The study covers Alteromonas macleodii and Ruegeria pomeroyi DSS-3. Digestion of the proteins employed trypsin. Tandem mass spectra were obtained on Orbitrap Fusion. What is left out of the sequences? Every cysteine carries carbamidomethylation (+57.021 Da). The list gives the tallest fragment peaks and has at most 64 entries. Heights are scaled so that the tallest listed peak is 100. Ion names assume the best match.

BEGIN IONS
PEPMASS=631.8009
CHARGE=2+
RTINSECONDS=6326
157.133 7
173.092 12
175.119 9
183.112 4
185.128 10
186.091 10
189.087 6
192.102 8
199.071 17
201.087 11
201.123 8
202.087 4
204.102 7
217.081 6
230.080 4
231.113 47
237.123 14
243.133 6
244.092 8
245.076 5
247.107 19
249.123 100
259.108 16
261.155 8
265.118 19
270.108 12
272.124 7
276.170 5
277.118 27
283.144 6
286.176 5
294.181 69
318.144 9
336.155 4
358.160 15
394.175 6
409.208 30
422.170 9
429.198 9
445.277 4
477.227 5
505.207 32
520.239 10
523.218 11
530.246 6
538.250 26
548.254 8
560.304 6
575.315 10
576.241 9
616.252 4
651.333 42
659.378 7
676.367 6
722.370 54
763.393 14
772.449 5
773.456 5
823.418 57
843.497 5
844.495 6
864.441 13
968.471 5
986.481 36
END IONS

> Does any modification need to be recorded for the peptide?
No, there is none to report.

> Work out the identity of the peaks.
157.133 -> int(AL-CO); 173.092 -> int(TA); 185.128 -> int(AL); 237.123 -> int(YT-CO); 243.133 -> int(LE); 245.076 -> int(ED); 247.107 -> int(YT-H2O); 249.123 -> a2; 259.108 -> b2-H2O; 265.118 -> int(YT); 276.170 -> y2-H2O; 277.118 -> b2; 286.176 -> int(TAL); 294.181 -> y2; 318.144 -> int(YTA-H2O); 336.155 -> int(YTA); 358.160 -> int(LED); 409.208 -> y3; 422.170 -> b3-H2O; 429.198 -> int(ALED); 520.239 -> y4-H2O; 523.218 -> b4-H2O; 538.250 -> y4; 651.333 -> y5; 722.370 -> y6; 823.418 -> y7; 968.471 -> y8-H2O; 986.481 -> y8

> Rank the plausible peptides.
EFYTALEDFK [99%]
Looks chimeric with: DTAEALVDALGGK, 2+, precursor 630.33. Ions: 217.081 -> b2; 261.155 -> y3; 445.277 -> y5; 560.304 -> y6; 843.497 -> y9